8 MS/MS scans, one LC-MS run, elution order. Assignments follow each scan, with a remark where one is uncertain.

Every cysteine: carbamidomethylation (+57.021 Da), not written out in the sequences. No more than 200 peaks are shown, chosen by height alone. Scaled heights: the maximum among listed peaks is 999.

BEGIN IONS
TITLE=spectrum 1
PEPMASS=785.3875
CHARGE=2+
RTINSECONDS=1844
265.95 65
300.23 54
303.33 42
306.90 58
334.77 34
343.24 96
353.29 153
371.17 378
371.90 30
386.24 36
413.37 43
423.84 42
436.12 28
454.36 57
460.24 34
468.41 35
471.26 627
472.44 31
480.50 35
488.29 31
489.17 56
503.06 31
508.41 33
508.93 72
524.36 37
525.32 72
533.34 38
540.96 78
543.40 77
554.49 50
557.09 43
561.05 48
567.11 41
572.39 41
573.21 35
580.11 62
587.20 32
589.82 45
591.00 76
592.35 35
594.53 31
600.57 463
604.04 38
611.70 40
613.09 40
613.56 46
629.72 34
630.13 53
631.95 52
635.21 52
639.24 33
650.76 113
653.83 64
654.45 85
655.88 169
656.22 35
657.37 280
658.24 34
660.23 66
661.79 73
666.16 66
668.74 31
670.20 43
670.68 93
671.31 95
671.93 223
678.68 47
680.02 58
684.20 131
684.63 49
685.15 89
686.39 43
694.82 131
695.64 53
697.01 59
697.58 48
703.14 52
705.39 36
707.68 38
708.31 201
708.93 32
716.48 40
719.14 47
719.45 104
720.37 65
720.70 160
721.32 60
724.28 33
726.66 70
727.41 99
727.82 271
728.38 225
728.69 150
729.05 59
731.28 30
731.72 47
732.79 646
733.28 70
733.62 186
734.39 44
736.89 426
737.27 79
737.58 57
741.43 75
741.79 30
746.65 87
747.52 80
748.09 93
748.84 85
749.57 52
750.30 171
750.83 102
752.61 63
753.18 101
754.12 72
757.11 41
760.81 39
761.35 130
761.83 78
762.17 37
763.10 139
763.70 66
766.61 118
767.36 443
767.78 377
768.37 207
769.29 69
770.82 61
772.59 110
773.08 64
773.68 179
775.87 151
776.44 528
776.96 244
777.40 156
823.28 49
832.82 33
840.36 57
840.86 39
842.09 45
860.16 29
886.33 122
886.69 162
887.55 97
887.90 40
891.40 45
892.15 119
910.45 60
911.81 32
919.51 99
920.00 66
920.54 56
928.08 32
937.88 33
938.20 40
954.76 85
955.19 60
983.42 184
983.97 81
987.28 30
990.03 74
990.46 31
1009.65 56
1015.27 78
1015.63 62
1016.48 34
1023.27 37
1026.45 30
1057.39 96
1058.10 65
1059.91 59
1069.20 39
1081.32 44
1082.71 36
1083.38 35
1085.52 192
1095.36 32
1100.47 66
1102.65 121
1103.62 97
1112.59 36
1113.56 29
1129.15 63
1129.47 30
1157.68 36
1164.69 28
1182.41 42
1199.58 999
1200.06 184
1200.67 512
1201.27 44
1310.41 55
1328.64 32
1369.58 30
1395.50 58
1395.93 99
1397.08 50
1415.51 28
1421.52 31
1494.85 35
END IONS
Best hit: PGSEPSETQWPAKR
Probability: 0.99
Mods: none | Formula: C68H104N20O23 | Error: +1.4 ppm | Backbone bonds with an ion: 8 of 13 | Neutral mass: 1568.760 Da | Residues the ladder does not order: S6-E7, T8-Q9, P11-R14
Assignments:
a4 343.24
b4 371.17
y4 471.26
y4 iso1 472.44
y10 2+ 600.57
y5 657.37
y5 iso1 658.24
b7 684.20
y12 2+ 708.31
y13 2+ 736.89
b8-H2O or y6-H2O 767.36
prec-H2O 2+ 776.44
y9-NH3 1085.52
y9 1102.65
y9 iso1 1103.62
y10 1199.58
y11 1328.64

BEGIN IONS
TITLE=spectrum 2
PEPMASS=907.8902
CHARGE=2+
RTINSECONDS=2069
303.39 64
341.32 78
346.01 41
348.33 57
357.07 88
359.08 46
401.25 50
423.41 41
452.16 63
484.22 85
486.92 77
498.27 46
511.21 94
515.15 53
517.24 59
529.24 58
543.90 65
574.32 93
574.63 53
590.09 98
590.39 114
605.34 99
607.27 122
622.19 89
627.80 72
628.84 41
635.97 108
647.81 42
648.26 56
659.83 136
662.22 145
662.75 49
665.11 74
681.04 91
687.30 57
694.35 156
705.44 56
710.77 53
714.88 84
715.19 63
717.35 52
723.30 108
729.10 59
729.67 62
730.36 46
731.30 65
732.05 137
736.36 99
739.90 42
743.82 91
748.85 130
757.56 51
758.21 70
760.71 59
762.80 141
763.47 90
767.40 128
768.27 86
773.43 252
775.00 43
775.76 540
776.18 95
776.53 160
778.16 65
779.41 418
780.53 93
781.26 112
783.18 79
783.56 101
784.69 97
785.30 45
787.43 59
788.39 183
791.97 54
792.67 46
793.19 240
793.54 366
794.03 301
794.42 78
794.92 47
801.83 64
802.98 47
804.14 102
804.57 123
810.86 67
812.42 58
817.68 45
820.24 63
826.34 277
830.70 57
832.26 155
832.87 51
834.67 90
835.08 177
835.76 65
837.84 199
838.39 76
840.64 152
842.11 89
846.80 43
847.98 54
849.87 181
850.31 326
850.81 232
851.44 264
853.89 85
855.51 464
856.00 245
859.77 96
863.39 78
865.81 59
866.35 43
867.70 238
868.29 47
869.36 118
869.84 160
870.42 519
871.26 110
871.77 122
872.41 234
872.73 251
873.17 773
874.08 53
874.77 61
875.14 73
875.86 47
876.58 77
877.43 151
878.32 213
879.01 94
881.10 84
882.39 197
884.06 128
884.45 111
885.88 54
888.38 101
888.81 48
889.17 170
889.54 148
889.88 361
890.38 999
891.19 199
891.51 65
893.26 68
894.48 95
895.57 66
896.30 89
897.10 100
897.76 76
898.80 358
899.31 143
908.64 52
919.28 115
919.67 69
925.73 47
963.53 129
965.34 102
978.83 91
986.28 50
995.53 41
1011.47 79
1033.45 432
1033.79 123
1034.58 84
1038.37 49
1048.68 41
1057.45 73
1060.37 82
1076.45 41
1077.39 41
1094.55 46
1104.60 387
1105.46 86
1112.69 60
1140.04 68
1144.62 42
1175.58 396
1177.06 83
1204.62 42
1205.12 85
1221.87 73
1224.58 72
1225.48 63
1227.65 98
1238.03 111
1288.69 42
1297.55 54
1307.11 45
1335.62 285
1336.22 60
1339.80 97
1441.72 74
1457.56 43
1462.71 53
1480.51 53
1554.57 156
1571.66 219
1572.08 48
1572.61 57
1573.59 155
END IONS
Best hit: YTSQCAANDTEGCLPK
Probability: 0.99
Mods: only the fixed ones | Formula: C73H115N21O29S2 | Error: +2.6 ppm | Backbone bonds with an ion: 9 of 15 | Neutral mass: 1813.766 Da | Residues the ladder does not order: Y1-T2, S3-Q4, T10-E11, G12-L14, P15-K16
Assignments:
y5 574.32
b5-H2O 622.19
b6-NH3 694.35
y14 2+ 775.76
y7-NH3 787.43
y7 804.57
b8-H2O 878.32
b8 896.30
prec-H2O 2+ 898.80
b9 1011.47
y9 1033.45
b10-H2O 1094.55
y10 1104.60
y10 iso1 1105.46
y11 1175.58
b11-NH3 1224.58
b11-NH3 iso1 1225.48
y12 1335.62
b14 1571.66

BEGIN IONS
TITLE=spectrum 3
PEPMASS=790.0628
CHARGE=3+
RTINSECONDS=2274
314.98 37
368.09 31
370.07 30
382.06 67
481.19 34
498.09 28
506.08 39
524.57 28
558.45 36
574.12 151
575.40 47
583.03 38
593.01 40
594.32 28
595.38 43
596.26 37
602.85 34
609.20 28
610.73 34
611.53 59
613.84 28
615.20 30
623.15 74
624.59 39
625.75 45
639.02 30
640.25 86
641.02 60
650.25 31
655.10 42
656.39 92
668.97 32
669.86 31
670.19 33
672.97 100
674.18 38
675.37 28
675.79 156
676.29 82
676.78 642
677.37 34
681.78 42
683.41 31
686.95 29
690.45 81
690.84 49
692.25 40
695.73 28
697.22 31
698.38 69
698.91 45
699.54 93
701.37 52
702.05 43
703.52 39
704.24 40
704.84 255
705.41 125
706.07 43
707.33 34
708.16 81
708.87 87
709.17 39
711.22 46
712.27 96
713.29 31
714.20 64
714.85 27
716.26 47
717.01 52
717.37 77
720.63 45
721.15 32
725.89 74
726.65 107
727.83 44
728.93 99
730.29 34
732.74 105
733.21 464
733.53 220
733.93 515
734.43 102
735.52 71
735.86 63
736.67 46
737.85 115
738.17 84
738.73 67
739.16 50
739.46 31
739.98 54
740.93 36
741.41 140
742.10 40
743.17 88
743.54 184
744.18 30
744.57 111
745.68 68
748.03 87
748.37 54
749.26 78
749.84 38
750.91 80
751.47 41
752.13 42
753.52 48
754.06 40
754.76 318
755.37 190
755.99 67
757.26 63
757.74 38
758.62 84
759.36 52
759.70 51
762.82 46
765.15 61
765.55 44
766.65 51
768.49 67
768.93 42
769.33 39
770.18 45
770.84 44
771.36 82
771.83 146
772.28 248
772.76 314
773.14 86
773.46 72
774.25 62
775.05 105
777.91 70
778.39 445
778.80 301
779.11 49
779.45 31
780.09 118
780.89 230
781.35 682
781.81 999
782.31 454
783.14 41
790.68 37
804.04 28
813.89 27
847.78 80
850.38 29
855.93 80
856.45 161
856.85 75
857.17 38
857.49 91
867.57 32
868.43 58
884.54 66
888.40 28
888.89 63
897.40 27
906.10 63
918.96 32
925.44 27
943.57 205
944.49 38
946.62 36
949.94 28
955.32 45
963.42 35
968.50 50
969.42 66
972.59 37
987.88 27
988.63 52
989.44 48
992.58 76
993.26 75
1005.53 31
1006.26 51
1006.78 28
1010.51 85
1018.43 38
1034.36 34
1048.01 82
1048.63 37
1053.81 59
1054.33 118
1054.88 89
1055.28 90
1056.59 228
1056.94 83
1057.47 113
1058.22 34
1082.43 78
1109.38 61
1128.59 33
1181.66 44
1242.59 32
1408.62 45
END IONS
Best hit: QQQSSVMLSHGGNASLSVNQAPK
Probability: 0.90
Mods: none | Formula: C97H162N32O35S | Error: +2.7 ppm | Backbone bonds with an ion: 10 of 22 | Neutral mass: 2367.167 Da | Residues the ladder does not order: Q3-V6, M7-L8, N13-A14, V18-K23
Assignments:
b6-H2O 640.25
y6 656.39
y14 2+ 690.45
y15 2+ 733.93
y7 743.54
b7-H2O 771.36
b7-NH3 772.28
y17 2+ 855.93
y8 856.45
y9 943.57
y9 iso1 944.49
y21 2+ 1056.59
y11 1128.59
y13 1242.59

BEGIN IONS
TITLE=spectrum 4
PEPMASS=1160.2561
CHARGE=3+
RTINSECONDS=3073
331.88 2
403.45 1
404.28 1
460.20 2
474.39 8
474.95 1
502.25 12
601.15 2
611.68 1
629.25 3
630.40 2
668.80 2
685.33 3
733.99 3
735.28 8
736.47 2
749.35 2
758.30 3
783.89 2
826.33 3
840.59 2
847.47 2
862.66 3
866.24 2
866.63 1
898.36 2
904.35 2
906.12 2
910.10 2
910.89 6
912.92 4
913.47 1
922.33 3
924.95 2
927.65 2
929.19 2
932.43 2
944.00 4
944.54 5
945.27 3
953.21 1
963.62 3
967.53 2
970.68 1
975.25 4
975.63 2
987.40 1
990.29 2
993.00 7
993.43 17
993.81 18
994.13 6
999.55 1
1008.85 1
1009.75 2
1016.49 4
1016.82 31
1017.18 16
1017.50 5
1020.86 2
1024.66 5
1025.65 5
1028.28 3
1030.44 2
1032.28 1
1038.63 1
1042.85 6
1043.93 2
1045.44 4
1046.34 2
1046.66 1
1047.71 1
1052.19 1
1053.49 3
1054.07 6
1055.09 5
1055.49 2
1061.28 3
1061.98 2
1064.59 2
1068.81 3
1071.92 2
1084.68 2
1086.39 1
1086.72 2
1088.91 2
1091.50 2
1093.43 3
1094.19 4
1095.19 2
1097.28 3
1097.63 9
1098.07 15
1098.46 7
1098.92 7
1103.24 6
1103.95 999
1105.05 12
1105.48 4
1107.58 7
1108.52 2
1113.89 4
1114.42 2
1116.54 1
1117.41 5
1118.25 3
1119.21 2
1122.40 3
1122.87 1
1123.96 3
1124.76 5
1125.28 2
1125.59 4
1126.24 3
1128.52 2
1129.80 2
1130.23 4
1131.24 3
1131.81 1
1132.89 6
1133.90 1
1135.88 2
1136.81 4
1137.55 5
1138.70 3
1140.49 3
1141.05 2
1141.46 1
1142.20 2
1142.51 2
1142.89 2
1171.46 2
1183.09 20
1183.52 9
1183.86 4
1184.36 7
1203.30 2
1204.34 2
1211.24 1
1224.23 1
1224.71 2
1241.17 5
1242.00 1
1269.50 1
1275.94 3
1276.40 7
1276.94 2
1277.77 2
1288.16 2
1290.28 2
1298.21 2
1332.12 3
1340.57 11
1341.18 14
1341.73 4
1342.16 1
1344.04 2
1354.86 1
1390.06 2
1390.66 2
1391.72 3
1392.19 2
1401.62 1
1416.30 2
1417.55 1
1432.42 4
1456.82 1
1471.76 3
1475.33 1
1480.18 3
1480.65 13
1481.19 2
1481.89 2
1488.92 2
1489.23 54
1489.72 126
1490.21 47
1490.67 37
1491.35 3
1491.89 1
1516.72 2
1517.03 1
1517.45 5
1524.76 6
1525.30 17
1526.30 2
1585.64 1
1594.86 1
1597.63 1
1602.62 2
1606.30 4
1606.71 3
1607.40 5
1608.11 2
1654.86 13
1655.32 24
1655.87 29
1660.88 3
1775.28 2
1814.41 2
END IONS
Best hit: AVPYAPTVEADTGTGTQPAGKLESISAMPAYKEK
Probability: 0.60
Neutral mass: 3477.746 Da
Assignments:
y21 2+ or y32 3+ 1103.95
y29 2+ 1489.72
y32 2+ 1655.32

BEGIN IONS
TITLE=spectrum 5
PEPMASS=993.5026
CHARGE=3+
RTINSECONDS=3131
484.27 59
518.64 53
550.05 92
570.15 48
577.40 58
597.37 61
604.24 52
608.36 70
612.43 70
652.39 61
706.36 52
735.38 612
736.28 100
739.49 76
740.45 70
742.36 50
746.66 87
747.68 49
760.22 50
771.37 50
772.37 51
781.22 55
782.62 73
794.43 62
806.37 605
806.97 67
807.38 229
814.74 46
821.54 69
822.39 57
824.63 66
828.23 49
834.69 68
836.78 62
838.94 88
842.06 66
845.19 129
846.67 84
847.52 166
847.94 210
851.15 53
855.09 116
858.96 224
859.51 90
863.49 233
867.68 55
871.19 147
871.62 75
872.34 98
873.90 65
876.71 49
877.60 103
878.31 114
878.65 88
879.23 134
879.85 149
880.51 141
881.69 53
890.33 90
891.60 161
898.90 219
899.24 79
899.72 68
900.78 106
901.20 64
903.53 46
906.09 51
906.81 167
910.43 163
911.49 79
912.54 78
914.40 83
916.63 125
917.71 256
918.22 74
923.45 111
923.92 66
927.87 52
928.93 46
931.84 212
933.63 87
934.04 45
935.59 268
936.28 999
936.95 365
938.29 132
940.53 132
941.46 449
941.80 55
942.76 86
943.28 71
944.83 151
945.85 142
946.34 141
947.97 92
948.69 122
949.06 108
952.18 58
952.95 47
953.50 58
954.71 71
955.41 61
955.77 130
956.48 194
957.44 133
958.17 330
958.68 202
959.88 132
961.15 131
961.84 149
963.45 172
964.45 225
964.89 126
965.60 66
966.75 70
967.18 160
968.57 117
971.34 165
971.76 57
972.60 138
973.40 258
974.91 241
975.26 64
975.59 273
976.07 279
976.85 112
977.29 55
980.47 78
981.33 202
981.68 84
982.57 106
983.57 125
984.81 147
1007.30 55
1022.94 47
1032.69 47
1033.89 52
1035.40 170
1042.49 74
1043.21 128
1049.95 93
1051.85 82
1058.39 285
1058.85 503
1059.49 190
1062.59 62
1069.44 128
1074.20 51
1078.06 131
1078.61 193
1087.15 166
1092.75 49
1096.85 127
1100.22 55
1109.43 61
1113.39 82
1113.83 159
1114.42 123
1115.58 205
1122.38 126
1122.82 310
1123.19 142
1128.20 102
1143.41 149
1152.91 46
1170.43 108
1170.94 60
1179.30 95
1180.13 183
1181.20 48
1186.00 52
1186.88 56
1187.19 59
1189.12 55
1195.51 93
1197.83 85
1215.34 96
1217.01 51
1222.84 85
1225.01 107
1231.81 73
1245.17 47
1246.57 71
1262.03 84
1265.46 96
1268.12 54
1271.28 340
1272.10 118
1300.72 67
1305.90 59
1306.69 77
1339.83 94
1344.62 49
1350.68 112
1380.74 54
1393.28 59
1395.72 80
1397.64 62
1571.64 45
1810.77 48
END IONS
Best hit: FATETAELPAQEGERVTIASAAPSNVYR
Probability: 0.90
Mods: none | Formula: C129H204N36O45 | Error: +2.6 ppm | Backbone bonds with an ion: 10 of 27 | Neutral mass: 2977.486 Da | Residues the ladder does not order: F1-A2, T3-T5, A6-L8, P9-Q11, E12-I18, P23-N25, V26-R28
Assignments:
y6 735.38
y6 iso1 736.28
y7 806.37
b8 863.49
y8 877.60
y17 2+ 910.43
y9 964.45
b18 2+ 972.60
y10 1035.40
b20 2+ 1051.85
y20 2+ 1058.85
b21 2+ 1087.15
b22 2+ 1122.82
y23 2+ 1215.34
b25 2+ 1271.28
y26 2+ 1380.74

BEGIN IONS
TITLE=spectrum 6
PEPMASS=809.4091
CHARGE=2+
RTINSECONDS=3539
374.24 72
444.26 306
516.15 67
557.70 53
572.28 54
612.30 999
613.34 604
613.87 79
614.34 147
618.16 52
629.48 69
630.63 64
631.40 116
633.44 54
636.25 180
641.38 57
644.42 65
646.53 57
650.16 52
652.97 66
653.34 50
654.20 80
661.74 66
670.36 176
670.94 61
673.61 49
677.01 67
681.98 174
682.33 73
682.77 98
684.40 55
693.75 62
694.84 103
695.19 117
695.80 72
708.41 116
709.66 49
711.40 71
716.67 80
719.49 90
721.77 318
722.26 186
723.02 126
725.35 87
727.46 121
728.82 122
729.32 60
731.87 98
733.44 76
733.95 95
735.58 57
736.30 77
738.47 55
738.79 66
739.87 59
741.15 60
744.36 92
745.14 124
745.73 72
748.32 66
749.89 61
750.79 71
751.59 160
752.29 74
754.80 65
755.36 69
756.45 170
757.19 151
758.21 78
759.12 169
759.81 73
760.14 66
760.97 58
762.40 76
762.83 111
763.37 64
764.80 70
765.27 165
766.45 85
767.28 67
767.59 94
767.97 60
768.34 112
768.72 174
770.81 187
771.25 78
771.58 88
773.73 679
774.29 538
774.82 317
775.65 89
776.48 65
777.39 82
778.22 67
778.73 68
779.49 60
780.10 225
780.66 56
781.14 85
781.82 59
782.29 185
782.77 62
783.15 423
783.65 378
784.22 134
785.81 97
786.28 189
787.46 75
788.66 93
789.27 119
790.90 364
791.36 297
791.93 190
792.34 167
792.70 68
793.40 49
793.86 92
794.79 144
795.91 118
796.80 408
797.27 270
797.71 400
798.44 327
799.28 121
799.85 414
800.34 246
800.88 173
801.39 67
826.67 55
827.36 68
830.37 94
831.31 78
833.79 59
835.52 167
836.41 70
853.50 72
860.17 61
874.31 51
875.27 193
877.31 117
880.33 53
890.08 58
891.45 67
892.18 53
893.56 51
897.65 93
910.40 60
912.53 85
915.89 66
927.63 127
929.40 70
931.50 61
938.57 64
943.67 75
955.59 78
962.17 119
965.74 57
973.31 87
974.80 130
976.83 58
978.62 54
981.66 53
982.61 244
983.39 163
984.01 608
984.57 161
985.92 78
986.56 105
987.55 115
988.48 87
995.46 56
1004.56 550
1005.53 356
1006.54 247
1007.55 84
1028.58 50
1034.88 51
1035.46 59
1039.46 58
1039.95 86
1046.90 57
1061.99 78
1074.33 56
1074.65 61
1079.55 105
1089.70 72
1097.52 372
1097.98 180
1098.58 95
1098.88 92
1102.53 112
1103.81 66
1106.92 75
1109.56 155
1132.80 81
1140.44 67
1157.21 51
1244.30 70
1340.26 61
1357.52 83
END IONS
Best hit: FMNKDFGFSGILGGK
Probability: 0.90
Mods: none | Formula: C75H112N18O20S | Error: +1.0 ppm | Backbone bonds with an ion: 6 of 14 | Neutral mass: 1616.804 Da | Residues the ladder does not order: F1-K4, G7-F8, S9-I11, G13-K15
Assignments:
y4 374.24
y7 631.40
b5 636.25
a6 755.36
b6-H2O 765.27
b6 783.15
prec-H2O 2+ 800.34
y9 835.52
y9 iso1 836.41
y10 982.61
b8 987.55
b8 iso1 988.48
y11 1097.52
b12 1357.52

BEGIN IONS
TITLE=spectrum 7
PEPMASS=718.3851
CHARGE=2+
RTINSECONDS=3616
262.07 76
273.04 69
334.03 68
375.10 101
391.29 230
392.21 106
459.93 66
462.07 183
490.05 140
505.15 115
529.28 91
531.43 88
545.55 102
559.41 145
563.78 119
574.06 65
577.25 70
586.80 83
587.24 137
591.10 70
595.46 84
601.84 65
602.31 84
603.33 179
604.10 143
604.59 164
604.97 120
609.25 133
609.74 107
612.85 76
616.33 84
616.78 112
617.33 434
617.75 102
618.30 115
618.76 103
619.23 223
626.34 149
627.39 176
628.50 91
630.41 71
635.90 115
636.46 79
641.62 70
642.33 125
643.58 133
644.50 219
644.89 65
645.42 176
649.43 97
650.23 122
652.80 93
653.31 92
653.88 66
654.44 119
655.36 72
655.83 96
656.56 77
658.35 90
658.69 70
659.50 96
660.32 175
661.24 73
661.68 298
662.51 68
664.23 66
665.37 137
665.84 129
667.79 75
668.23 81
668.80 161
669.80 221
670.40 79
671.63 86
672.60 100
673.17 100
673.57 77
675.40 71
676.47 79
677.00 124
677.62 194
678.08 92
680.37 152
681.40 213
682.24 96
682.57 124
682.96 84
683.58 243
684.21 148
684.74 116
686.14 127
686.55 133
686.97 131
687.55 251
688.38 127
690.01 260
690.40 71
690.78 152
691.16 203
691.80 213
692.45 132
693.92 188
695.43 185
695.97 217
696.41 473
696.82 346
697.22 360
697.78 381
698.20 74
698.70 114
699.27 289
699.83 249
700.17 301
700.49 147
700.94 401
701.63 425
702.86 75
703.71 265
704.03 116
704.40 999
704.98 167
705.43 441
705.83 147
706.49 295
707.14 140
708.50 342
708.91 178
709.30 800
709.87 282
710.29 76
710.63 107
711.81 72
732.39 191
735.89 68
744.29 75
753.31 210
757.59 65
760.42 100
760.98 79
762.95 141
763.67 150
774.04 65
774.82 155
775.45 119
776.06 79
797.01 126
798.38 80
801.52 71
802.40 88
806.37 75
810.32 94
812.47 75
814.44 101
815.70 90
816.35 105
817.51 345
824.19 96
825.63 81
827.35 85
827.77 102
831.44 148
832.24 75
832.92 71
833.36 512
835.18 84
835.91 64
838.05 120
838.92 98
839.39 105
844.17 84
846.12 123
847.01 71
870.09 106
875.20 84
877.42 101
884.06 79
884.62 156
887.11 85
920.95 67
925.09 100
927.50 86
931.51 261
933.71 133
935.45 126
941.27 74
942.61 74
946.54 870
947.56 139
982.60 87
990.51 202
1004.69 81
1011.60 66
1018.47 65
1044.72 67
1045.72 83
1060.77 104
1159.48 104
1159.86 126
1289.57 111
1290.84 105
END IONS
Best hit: AFDGVLQSNIMLK
Probability: 0.98
Mods: none | Formula: C64H106N16O19S | Error: +1.1 ppm | Backbone bonds with an ion: 5 of 12 | Neutral mass: 1434.756 Da | Residues the ladder does not order: A1-D3, G4-V5, S8-L12
Assignments:
b3 334.03
y3 or b4 391.29
b6 603.33
y6 705.43
prec-H2O 2+ 709.30
b8-NH3 801.52
y7 833.36
y8 946.54
y8 iso1 947.56
y9 or b10 1045.72
b12 1289.57

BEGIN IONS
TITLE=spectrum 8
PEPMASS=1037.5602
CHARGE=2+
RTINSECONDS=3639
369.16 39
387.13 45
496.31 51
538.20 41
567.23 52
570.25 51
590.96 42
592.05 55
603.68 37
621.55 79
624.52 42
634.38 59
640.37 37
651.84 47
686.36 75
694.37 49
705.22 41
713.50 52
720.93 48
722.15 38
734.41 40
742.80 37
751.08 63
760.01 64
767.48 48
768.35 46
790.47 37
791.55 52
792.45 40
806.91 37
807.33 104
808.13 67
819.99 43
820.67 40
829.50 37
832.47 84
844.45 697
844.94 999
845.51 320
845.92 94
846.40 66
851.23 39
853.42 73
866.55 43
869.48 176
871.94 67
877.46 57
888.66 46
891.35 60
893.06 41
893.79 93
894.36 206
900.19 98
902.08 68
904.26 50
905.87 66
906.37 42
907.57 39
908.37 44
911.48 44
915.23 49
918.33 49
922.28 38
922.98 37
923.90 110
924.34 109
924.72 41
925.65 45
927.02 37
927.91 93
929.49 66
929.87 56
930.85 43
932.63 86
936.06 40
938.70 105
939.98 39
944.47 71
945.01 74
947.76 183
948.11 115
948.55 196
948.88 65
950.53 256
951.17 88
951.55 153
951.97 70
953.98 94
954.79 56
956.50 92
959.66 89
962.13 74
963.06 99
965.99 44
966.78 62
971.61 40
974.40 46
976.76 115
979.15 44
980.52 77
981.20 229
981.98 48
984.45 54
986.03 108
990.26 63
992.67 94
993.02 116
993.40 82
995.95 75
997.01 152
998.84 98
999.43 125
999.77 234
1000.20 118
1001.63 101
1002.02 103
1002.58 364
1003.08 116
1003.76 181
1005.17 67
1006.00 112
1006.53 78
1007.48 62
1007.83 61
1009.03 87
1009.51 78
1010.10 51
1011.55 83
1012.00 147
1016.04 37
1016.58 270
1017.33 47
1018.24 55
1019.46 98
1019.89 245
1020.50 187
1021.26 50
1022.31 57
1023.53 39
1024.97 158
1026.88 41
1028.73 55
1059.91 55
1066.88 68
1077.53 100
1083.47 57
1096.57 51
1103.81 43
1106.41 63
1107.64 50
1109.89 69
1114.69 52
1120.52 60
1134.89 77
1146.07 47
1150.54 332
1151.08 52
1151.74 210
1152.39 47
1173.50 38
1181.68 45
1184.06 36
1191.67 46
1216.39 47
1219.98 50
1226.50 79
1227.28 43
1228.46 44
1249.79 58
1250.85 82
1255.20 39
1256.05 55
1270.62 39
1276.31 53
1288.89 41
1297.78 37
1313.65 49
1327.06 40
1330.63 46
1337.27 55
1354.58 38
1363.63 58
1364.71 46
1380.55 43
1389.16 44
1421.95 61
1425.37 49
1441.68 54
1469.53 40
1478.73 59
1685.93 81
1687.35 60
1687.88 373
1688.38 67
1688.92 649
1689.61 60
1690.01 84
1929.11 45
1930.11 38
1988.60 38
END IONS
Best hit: SVTVPINNVISPSYEEVVK
Probability: 0.90
Mods: none | Formula: C93H152N22O31 | Error: +3.1 ppm | Backbone bonds with an ion: 6 of 18 | Neutral mass: 2073.106 Da | Residues the ladder does not order: S1-T3, P5-N7, N8-V9, I10-S11, S13-K19
Assignments:
b4-H2O 369.16
b4 387.13
b7-NH3 694.37
b8-H2O 807.33
b8-H2O iso1 808.13
y15 2+ 844.94
y7 853.42
y16 2+ 894.36
b9 924.34
y8 950.53
y9-H2O or b10-H2O 1019.46
b10-NH3 or y9-NH3 1020.50
y10 1150.54
y12 1363.63
y12 iso1 1364.71
y15 1687.88

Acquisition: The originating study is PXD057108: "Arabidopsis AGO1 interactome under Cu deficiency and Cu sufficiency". Taxonomy: Arabidopsis thaliana. Sample details: strain: Col-0; material: seedlings; time: 12 days growth; extract: Strep-Tactin affinity purification of TST-AGO1 complexes. Proteins were cut into peptides with trypsin. Spectra from Orbitrap Fusion, fragmentation method CID. Fragment m/z values are accurate only to about 0.5.